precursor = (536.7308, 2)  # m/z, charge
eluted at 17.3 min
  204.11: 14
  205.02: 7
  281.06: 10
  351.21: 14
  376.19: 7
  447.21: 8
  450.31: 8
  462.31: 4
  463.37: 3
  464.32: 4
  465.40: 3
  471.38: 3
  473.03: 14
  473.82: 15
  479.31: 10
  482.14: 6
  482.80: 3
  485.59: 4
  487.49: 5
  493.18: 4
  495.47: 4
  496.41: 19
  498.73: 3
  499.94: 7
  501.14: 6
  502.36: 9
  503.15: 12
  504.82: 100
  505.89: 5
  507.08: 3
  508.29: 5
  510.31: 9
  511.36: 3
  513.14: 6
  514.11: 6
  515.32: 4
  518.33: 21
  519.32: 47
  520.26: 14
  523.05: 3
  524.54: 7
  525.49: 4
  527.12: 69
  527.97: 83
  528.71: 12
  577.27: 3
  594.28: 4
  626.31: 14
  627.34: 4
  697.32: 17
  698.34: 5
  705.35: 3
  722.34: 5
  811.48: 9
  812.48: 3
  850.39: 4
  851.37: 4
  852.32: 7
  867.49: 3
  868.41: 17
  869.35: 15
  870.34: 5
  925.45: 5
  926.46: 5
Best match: M(ox)GGNAM(ox)QFGK
Chance of being right: 99%
Bond coverage: 8 of 9
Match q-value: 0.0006
Order not shown by the fragments: G9-K10
Interpreted peaks: 204.11 -> y(2), 351.21 -> y(3), 479.31 -> y(4), 626.31 -> y(5), 697.32 -> y(6), 811.48 -> y(7), 868.41 -> y(8), 925.45 -> y(9), 376.19 -> b(4), 447.21 -> b(5), 594.28 -> b(6), 722.34 -> b(7), 869.35 -> b(8), 462.31 -> y(4)-NH3, 850.39 -> y(8)-H2O, 577.27 -> b(6)-NH3, 852.32 -> b(8)-NH3, 527.97 -> precursor-H2O 2+, 528.71 -> precursor-NH3 2+, 627.34 -> y(5) 13C, 698.34 -> y(6) 13C, 812.48 -> y(7) 13C, 870.34 -> b(8) 13C

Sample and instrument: Sample: Clostridioides difficile 050-P50-2011. Sample details: material: cells (cytoplasmic proteome); genotype: wild type; treatment: low iron; dose: 0.2 µM iron; time: exponential growth phase; medium: Clostridium difficile minimal medium (CDMM). Protease for the digest: trypsin. Measured on LTQ Orbitrap Elite (CID). Fragment tolerance: 0.5 m/z.